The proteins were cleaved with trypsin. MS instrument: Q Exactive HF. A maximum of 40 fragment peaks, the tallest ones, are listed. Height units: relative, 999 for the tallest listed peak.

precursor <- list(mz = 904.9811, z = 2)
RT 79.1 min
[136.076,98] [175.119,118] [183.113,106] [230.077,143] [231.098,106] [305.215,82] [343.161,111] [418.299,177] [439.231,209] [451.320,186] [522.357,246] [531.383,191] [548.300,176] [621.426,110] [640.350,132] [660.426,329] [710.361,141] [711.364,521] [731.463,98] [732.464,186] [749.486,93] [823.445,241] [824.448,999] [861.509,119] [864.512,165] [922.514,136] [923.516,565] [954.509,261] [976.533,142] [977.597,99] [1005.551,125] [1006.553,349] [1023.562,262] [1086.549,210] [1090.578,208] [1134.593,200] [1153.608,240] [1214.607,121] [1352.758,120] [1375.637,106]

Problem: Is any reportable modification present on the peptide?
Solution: Yes (a TMTpro tag on K13).

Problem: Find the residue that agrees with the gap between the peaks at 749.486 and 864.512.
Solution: The residue mass of aspartate (D) is 115.027, which matches the gap of 115.026.

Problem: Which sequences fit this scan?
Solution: NDLNPMFLDQVAK[TMTpro] (99%)

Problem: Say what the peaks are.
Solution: b2 = 230.077, whole tag = 305.215, b3 = 343.161, y1 = 451.320, y2 = 522.357, y3 = 621.426, y4-NH3 = 732.464, y4 = 749.486, y5 = 864.512, y6 = 977.597, y9 = 1352.758

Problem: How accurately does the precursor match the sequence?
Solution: Referenced to the computed m/z of 904.9804, the error is +0.7 ppm.